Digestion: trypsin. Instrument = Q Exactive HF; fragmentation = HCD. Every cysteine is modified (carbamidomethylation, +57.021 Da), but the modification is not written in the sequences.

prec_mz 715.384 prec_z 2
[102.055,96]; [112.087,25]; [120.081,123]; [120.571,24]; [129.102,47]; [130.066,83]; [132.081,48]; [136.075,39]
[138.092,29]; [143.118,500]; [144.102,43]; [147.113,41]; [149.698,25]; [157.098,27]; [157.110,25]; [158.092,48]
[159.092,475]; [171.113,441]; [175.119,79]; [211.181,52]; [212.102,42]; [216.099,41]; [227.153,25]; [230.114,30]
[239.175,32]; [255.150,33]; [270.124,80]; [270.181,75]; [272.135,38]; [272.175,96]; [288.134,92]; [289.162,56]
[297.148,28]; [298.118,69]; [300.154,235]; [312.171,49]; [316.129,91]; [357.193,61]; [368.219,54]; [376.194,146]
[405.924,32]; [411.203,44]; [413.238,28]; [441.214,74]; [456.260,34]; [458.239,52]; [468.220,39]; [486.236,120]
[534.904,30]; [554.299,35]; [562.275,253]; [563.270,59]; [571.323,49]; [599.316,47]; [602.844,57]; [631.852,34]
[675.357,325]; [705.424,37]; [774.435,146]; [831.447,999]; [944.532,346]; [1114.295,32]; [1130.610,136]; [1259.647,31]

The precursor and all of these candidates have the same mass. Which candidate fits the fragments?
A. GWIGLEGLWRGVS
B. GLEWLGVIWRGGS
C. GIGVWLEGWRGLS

The answer is B. Matched b and y ion counts: 2 for A, 12 for B and 3 for C.

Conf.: very strong
Peak assignments: 102.055 is imm E, 112.087 is imm R-NH3, 129.102 is int. GV-CO, 143.118 is a2, 157.098 is int. GV, 159.092 is imm W, 171.113 is b2, 270.181 is int. LGV, 288.134 is int. EW-CO, 298.118 is int. EW-H2O, 300.154 is b3, 316.129 is int. EW, 357.193 is int. WLG, 376.194 is y4, 456.260 is int. WLGV, 458.239 is a4, 468.220 is b4-H2O, 486.236 is b4, 562.275 is y5, 571.323 is a5, 599.316 is b5, 675.357 is y6, 774.435 is y7, 831.447 is y8, 944.532 is y9, 1130.610 is y10, 1259.647 is y11